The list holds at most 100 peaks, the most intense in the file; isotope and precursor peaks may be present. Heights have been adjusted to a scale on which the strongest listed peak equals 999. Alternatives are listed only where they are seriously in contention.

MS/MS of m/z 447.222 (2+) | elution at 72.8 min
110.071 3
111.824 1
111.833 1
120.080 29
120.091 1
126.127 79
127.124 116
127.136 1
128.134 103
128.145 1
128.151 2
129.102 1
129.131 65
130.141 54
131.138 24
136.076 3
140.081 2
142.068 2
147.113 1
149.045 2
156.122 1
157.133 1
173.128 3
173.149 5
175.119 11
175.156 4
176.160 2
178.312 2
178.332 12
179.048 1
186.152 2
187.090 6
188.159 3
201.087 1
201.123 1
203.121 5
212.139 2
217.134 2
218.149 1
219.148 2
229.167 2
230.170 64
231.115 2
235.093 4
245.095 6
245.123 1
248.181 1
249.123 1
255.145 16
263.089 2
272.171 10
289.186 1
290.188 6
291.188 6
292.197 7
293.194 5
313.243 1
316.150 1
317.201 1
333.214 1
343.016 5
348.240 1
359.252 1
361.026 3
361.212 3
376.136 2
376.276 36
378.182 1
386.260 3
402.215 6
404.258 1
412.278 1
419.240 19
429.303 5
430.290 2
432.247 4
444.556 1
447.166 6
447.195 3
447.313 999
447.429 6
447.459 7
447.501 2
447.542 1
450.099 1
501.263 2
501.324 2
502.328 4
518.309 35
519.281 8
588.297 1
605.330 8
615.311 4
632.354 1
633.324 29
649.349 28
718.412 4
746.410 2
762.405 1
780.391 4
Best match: (ac)-AMMVFPR
Estimated probability: 0.99
Runners-up: none found
PTMs: acetylation on the N-terminus
Theoretical neutral mass: 892.4299 Da
Share of listed intensity explained: 31%
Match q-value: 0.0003
Organism: Homo sapiens
Precursor neutral mass: 892.429 Da
Order taken from the database: none
Identified fragments: 120.080 F immonium, 126.127 tag reporter, 127.124 tag reporter, 127.136 tag reporter, 128.134 tag reporter, 129.131 tag reporter, 130.141 tag reporter, 131.138 tag reporter, 175.119 y1, 245.095 b2, 255.145 y2-NH3, 272.171 y2, 376.136 b3, 378.182 int MVF, 402.215 y3-NH3, 419.240 y3, 518.309 y4, 649.349 y5, 780.391 y6

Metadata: Species: Homo sapiens. Conditions of this sample: material: cultured cells. The digesting enzyme was trypsin. Fragment spectra were generated by HCD and measured on Orbitrap Fusion Lumos.